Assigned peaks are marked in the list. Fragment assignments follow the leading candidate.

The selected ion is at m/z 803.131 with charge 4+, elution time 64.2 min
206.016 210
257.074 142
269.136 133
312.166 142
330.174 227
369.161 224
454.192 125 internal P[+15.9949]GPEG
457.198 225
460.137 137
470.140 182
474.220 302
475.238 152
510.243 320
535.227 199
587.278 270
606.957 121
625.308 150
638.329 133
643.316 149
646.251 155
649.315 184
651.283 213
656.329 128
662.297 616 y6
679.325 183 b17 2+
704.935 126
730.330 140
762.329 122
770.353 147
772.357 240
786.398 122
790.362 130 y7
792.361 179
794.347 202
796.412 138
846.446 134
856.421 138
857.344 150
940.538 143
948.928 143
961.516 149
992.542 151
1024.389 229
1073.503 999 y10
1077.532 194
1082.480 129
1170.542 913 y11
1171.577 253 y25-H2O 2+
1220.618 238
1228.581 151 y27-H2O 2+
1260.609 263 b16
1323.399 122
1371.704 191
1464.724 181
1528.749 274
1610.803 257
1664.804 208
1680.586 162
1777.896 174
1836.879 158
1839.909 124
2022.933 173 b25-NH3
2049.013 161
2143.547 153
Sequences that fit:
- GGAGPP[+15.9949]GPEGGKGPAGPP[+15.9949]GPP[+15.9949]GTSGPP[+15.9949]GLQGM[+15.9949]PGER	20%
- GGAGPPGPEGGKGPAGP[+15.9949]P[+15.9949]GPP[+15.9949]GTSGPP[+15.9949]GLQGMP[+15.9949]GER	5%
Too few site-determining ions to place the modification firmly.
Measured neutral mass: 3208.495 Da

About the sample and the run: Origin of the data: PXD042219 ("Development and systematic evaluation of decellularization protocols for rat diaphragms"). Organism of origin: Rattus norvegicus. The digestion used trypsin. MS/MS acquired on impact II.